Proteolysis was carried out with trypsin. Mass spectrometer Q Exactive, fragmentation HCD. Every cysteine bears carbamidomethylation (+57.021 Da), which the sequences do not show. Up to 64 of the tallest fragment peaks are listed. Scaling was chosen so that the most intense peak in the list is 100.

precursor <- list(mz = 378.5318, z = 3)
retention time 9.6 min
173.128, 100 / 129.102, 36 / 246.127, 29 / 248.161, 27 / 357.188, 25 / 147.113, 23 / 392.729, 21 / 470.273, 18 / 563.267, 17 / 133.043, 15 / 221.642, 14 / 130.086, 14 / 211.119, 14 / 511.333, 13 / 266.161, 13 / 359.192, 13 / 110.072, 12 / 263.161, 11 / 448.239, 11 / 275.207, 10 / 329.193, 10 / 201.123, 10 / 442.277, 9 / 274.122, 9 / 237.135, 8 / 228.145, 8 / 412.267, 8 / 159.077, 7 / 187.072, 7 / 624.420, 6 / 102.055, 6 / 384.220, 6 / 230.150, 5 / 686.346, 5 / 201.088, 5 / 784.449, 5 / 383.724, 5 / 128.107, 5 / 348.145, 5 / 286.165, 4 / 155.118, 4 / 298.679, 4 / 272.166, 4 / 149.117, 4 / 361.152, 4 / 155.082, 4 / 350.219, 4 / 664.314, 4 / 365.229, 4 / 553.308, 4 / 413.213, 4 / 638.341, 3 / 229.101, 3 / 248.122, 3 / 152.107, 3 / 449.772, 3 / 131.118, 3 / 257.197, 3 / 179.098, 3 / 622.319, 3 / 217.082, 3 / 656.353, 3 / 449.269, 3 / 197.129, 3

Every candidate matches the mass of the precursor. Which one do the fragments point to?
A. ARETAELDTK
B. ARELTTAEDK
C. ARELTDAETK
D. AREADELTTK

C, that is, ARELTDAETK.

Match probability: 99%
Peak annotations:
102.055,immonium E
129.102,y_1-H2O
130.086,y_1-NH3
147.113,y_1
179.098,b_3²⁺
211.119,b_2-NH3
228.145,b_2
230.150,y_2-H2O
248.161,y_2
286.165,b_5²⁺
329.193,a_3
357.188,b_3
359.192,y_3-H2O
442.277,a_4
448.239,y_4
470.273,b_4
553.308,b_5-H2O
563.267,y_5
664.314,y_6
686.346,b_6